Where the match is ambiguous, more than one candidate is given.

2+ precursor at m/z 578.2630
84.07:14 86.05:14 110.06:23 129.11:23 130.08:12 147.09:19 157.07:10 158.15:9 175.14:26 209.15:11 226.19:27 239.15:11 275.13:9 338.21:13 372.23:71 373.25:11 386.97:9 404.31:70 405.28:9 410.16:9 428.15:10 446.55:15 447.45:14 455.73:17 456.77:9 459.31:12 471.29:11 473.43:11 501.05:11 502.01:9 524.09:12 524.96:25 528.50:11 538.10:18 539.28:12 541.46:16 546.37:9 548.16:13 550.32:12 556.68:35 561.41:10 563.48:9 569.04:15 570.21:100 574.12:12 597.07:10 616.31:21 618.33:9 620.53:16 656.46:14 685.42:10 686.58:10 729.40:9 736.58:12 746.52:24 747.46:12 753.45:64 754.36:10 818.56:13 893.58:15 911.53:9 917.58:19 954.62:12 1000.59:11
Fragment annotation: 147.09 is y1, 275.13 is y2, 372.23 is y3, 471.29 is y4, 618.33 is y5, 746.52 is y6, 893.58 is y7, 410.16 is b3, 538.10 is b4, 685.42 is b5, 129.11 is y1-H2O, 729.40 is y6-NH3, 570.21 is precursor-NH3²⁺, 373.25 is y3 13C, 747.46 is y6 13C
Best hit: M(ox)DM(ox)QFVPQK
How sure: 0.99
Modified residues: oxidation on M1 and oxidation on M3
Formula: C49H78N12O16S2
Monoisotopic mass: 1154.5100 Da
Backbone bonds with an ion: 7 of 8
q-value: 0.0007
Measured neutral mass: 1154.511 Da
Stretches of unproven order: M1-D2

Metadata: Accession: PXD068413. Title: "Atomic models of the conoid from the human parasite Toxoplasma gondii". The biological material was derived from Toxoplasma gondii. Digestion was done with trypsin. Acquisition instrument: Orbitrap Eclipse. Fragment m/z values are accurate only to about 0.5.